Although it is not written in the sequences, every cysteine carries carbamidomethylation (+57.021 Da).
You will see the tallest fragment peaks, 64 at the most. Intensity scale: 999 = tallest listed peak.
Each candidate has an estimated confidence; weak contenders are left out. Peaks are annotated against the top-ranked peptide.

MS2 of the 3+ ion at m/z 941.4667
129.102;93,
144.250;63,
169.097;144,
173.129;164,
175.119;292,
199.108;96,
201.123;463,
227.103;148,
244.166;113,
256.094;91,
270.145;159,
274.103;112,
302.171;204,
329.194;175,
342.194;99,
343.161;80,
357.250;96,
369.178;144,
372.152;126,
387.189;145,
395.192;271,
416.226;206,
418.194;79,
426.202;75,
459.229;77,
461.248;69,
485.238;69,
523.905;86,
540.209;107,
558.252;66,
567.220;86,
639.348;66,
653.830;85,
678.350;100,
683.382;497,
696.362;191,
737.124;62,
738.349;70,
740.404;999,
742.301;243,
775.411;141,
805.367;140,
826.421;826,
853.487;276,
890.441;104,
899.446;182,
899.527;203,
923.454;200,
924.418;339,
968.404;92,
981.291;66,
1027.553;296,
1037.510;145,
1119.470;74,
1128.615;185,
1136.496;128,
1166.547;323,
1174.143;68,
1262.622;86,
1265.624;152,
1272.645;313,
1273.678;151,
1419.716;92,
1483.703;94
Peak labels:
mz,ion
175.119,y1
329.194,y3
416.226,y4
683.382,y7
342.194,y7(2+)
740.404,y8
853.487,y9
1027.553,y11
1128.615,y12
1272.645,y14
201.123,b2
302.171,b3
696.362,b7
678.350,b7-H2O
173.129,a2
169.097,internal PA
199.108,internal TP
227.103,internal PE
270.145,internal TPA
395.192,internal PAPE
Proposed sequence: TVTPAPEPAENSQDLGSTSSLGPGISGPR
Reliability: 0.90
Other possibilities: none found
Mods: none
Formula: C118H192N34O46
Monoisotopic mass: 2821.3730 Da
Cleavages seen: 12 of 28
Source protein: TBC1 domain family member 10B (TBC1D10B, Q4KMP7)
Protein's organism: Homo sapiens
Neutral mass: 2821.378 Da
Stretches of unproven order: T1-V2, P4-E7, P8-L15, G16-S17, P23-I25, G27-P28

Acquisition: Organism of origin: Homo sapiens. Fragmentation by HCD.